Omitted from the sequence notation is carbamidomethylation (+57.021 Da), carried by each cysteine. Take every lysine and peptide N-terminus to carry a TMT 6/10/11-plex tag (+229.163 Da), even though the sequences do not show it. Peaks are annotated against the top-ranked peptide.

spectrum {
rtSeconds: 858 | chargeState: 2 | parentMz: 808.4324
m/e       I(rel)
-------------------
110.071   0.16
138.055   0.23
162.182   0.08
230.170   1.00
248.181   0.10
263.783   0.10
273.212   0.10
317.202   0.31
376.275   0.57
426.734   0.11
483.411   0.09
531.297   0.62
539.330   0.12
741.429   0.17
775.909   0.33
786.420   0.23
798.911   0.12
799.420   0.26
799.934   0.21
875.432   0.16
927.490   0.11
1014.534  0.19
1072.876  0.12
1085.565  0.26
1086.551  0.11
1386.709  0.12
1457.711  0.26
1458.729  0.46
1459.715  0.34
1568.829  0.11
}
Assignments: 376.275 [y(1) +K], 539.330 [y(2) +Y], 741.429 [y(4) +TT], 927.490 [y(6) +GE], 1014.534 [y(7) +S], 1085.565 [y(8) +A], 317.202 [b(1) +S], 531.297 [b(3) +VD], 875.432 [b(7)], 426.734 [y(5)-H2O^2], 799.420 [p-H2O^2], 230.170 [cleaved tag]
Peptide: SVDASGETTYK
P(correct): 99%
Precursor mass error: -0.3 ppm | Explained intensity: 54%

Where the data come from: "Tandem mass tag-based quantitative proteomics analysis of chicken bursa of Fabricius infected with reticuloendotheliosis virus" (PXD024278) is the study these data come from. Derived from Gallus gallus. Sample conditions: strain: specific-pathogen-free chicken; material: bursa of Fabricius; fraction: 5. Digested with trypsin. MS/MS on Q Exactive Plus, fragmentation by HCD.